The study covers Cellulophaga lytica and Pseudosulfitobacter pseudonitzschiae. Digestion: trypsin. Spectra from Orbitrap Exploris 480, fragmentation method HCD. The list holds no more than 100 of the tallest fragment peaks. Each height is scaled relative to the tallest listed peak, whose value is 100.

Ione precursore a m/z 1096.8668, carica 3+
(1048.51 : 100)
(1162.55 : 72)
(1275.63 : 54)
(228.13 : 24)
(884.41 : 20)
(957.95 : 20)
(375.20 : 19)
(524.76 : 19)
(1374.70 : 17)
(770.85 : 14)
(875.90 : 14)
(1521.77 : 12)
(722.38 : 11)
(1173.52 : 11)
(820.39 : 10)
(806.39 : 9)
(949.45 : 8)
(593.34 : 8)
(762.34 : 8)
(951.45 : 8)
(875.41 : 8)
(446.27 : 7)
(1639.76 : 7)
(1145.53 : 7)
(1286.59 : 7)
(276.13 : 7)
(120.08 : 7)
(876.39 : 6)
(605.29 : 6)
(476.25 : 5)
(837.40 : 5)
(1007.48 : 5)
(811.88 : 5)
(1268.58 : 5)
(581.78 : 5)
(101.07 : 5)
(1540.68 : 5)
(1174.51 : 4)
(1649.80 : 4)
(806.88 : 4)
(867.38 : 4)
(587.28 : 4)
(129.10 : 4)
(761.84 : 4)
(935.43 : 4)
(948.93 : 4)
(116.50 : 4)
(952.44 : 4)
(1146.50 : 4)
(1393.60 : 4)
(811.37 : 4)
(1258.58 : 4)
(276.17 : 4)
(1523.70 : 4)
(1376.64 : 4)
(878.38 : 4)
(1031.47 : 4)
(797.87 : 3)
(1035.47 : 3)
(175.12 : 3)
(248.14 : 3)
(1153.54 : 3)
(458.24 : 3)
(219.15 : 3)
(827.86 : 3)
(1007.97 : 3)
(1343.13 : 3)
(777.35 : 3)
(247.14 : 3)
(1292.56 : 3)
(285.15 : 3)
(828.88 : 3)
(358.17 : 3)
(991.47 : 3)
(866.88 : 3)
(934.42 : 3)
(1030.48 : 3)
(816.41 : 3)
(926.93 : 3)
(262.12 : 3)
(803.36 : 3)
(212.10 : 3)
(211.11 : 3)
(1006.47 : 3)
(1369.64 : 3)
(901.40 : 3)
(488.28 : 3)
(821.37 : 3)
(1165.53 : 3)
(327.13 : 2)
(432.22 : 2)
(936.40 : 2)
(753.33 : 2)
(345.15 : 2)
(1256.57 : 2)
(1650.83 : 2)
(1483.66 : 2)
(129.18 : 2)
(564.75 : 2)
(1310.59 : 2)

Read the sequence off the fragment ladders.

Given a precursor m/z of 1096.8668 and a charge of 3+, the neutral mass equals 3287.579 Da.

y-ion series, C-terminus onward, starting at 19.018 (water plus a proton):
y1 175.12: +156.10 = R
y2 276.17: +101.05 = T
y4 446.27: +170.10 = a gap, perhaps A + V, or G + L/I
y5 593.34: +147.07 = F
y6 722.38: +129.04 = E
y7 837.40: +115.02 = D
y8 951.45: +114.05 = N
y9 1048.51: +97.06 = P
y10 1162.55: +114.04 = N
y11 1275.63: +113.08 = L/I
y12 1374.70: +99.07 = V
y13 1521.77: +147.07 = F
From the last y ion to the whole peptide (MH+): 1766.82 = an unread stretch

b-ion ladder, read starting at the N-terminus, from a single proton (1.007):
b2 228.13: +227.12 = a gap, perhaps A + R, or L/I + N, or Q + V
b3 375.20: +147.07 = F
b4 476.25: +101.05 = T
b5 605.29: +129.04 = E
b7 777.35: +172.06 = a gap, perhaps D + G
b8 878.38: +101.03 = T
b9 1006.47: +128.09 = K
b10 1153.54: +147.07 = F
b11 1268.58: +115.04 = D
b12 1369.64: +101.06 = T
b13 1483.66: +114.02 = N
b14 1540.68: +57.02 = G
b15 1639.76: +99.08 = V

The complement of y 1521.77 lies 128.06 from b 1639.76: Q

Together the steps give (227.12 Da)FTE(172.06 Da)TKFDTNGVQFVLNPNDEF(170.10 Da)TR, with each open stretch written as its mass. Each L may be isoleucine.

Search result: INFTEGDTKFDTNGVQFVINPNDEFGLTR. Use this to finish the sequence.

IN weighs 227.127, for the gap of 227.12.
GD weighs 172.048, for the gap of 172.06.
GL weighs 170.106, for the gap of 170.10.
The whole peptide comes to 3287.573 Da, against 3287.579 measured.

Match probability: 99%
Assignments:
- 101.07: Q immonium
- 120.08: F immonium
- 175.12: y1+
- 211.11: b2-NH3+
- 212.10: int NP
- 219.15: int FV-CO
- 228.13: b2+
- 247.14: int FV
- 248.14: int QF-CO
- 262.12: int NF
- 276.13: int QF
- 276.17: y2+
- 285.15: int GVQ
- 327.13: int PND
- 358.17: b3-NH3+
- 375.20: b3+
- 432.22: int GVQF
- 446.27: y4+
- 458.24: b4-H2O+
- 476.25: b4+
- 488.28: int QFVI
- 524.76: y9++
- 581.78: y10++
- 587.28: b5-H2O+
- 593.34: y5+
- 605.29: b5+
- 722.38: y6+
- 761.84: b14-H2O++
- 762.34: b14-NH3++
- 770.85: b14++
- 777.35: b7+
- 811.37: b15-H2O++
- 811.88: b15-NH3++
- 816.41: y14-H2O++
- 820.39: b15++
- 837.40: y7+
- 875.41: b16-H2O++
- 875.90: b16-NH3++
- 878.38: b8+
- 884.41: b16++
- 934.42: y8-NH3+
- 948.93: b17-H2O++
- 949.45: b17-NH3++
- 951.45: y8+
- 957.95: b17++
- 1006.47: b9+
- 1007.48: b18++
- 1031.47: y9-NH3+
- 1048.51: y9+
- 1145.53: y10-NH3+
- 1153.54: b10+
- 1162.55: y10+
- 1268.58: b11+
- 1275.63: y11+
- 1369.64: b12+
- 1374.70: y12+
- 1483.66: b13+
- 1521.77: y13+
- 1540.68: b14+
- 1639.76: b15+
- 1649.80: y14+